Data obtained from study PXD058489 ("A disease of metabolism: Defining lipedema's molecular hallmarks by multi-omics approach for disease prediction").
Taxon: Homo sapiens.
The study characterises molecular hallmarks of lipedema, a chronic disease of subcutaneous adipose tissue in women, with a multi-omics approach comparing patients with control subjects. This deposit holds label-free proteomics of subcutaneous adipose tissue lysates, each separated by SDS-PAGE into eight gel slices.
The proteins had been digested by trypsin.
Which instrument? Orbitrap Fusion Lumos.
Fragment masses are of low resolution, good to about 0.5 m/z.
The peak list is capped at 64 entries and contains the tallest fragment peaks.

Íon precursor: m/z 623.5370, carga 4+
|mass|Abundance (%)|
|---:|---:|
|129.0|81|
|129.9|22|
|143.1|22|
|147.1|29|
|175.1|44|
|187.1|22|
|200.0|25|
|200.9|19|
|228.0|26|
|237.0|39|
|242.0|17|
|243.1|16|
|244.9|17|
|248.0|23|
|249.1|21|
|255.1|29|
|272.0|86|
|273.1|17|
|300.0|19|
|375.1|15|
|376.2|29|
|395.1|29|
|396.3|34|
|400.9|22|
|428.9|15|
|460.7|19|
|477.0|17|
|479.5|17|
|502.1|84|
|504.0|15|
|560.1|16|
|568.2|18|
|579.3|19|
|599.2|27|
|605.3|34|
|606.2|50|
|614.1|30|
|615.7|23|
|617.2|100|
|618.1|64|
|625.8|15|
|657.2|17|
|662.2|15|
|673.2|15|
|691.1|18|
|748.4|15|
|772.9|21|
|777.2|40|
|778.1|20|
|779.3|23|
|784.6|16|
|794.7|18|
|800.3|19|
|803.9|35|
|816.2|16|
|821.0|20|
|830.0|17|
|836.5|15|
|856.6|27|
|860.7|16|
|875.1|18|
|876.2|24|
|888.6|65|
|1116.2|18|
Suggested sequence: LKAEEM(+15.99)DTEDRPEASGVDTEPR
Posterior probability: 99%
Next best: none in contention
PTMs: oxidation on M6
Theoretical neutral mass: 2490.1180 Da
Mass error: +0.3 ppm
Intensity explained: 34%
Bond coverage: 12 of 21
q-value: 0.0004
Precursor neutral mass: 2490.119 Da
Explained peaks:
| m/z | ion |
|---|---|
| 175.1 | y1 |
| 242.0 | b2 |
| 255.1 | y2-NH3 |
| 272.0 | y2 |
| 400.9 | y3 |
| 477.0 | y13+++ |
| 502.1 | y4 |
| 579.3 | y11++ |
| 599.2 | y5-H2O |
| 617.2 | y5 |
| 625.8 | b17+++ |
| 657.2 | y12++ |
| 779.3 | y14++ |
| 816.2 | b14++ or b7-NH3 |
| 830.0 | y15++ |
| 888.6 | b16++ |